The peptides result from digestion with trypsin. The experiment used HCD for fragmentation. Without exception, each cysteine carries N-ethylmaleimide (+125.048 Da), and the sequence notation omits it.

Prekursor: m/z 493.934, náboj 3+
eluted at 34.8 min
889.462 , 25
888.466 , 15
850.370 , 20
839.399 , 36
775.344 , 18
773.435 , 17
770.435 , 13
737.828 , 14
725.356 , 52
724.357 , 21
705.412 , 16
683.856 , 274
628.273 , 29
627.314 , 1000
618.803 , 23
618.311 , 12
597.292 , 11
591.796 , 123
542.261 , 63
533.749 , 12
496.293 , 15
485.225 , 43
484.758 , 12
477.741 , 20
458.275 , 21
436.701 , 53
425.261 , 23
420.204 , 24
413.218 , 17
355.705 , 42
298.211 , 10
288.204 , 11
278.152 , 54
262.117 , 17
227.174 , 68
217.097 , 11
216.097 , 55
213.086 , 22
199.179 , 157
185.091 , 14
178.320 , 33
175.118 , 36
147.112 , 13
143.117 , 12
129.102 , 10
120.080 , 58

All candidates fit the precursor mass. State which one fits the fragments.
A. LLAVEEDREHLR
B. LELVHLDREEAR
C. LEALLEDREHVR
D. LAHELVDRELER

Answer: A
Matches among the b and y ions: 12 for A, 3 for B, 2 for C and 2 for D.

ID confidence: 0.99
Peak labels: y1 = 175.118 | a2 = 199.179 | b2 = 227.174 | y2 = 288.204 | b3 = 298.211 | y5^2+ = 355.705 | y6^2+ = 413.218 | y3 = 425.261 | y7^2+ = 477.741 | y8-NH3^2+ = 533.749 | y8^2+ = 542.261 | y9^2+ = 591.796 | y10-H2O^2+ = 618.311 | y10-NH3^2+ = 618.803 | y10^2+ = 627.314 | y11^2+ = 683.856